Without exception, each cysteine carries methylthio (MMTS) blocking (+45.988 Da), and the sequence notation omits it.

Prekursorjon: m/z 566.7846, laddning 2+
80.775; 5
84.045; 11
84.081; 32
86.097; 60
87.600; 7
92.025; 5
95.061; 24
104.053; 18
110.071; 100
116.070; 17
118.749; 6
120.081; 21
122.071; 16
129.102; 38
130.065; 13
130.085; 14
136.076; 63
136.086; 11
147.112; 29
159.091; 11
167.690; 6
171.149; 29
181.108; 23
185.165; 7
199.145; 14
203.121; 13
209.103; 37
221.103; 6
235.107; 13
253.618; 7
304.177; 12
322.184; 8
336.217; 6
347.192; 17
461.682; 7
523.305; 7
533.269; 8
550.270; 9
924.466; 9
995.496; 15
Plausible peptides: unidentified

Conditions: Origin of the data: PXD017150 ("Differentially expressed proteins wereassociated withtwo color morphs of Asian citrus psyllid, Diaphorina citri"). The biological material was derived from Diaphorina citri. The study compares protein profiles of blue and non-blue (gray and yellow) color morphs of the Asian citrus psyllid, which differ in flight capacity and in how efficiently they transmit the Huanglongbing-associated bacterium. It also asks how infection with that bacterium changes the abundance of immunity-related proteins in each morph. Whole psyllids cryoground, TCA/acetone precipitation, urea/TEAB resuspension, DTT reduction, MMTS alkylation, trypsin digestion, MCX SPE cleanup; LC-MS/MS on a Q Exactive. Digestion was done with trypsin. For these measurements the instrument was Q Exactive.